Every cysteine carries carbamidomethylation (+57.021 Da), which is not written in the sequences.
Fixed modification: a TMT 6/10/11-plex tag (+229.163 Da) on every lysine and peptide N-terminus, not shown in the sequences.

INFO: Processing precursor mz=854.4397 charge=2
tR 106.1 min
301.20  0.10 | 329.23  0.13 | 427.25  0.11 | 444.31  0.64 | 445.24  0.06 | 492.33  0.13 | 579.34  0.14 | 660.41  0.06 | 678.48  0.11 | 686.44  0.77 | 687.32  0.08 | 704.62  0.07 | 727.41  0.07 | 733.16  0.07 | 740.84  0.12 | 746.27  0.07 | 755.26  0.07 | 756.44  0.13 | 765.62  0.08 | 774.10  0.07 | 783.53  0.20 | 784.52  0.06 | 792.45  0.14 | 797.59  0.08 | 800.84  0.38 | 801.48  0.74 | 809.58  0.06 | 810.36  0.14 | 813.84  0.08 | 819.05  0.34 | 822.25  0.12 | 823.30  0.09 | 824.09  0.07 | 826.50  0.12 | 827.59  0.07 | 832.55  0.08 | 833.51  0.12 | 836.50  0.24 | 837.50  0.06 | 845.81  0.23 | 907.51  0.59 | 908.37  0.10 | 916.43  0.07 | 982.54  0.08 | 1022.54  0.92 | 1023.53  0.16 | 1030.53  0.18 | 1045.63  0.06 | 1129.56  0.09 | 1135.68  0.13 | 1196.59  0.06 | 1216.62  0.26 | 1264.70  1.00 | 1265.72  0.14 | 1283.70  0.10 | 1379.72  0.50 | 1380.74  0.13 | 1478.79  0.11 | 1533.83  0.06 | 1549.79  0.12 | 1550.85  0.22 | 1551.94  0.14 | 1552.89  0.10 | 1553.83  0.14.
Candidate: VYSVNDDLEPATR [99%]
Calculated mass: 1706.8678 Da
Error: -1.7 ppm
Matched intensity: 67%
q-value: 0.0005
Protein match: Expressed sequence AI182371 (AI182371, A2AS37)
Location: 153-165
Measured neutral mass: 1706.865 Da
Labelled peaks: 1264.70 is b9, 1022.54 is b7, 686.44 is y6, 801.48 is y7, 444.31 is y4, 907.51 is b6, 1379.72 is y12, 1216.62 is y11, 845.81 is p-H2O++, 783.53 is y7-H2O, 1030.53 is y9, 1023.53 is b7 iso1, 579.34 is b3, 1265.72 is b9 iso1, 792.45 is b5, 1135.68 is b8, 492.33 is b2, 329.23 is b1 or y3-H2O, 1380.74 is y12 iso1, 678.48 is b4, 427.25 is y4-NH3, 908.37 is b6 iso1, 301.20 is a1, 1129.56 is y10, 687.32 is y6 iso1, 916.43 is y8, 445.24 is y4 iso1, 660.41 is b4-H2O, 1533.83 is b12

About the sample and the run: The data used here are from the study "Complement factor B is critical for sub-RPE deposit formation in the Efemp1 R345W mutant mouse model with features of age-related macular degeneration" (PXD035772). Species: Mus musculus. Cleavage enzyme: trypsin. The peptide ions were fragmented by CID; the mass spectrometer was Orbitrap Fusion Lumos. Fragment m/z values are accurate only to about 0.5.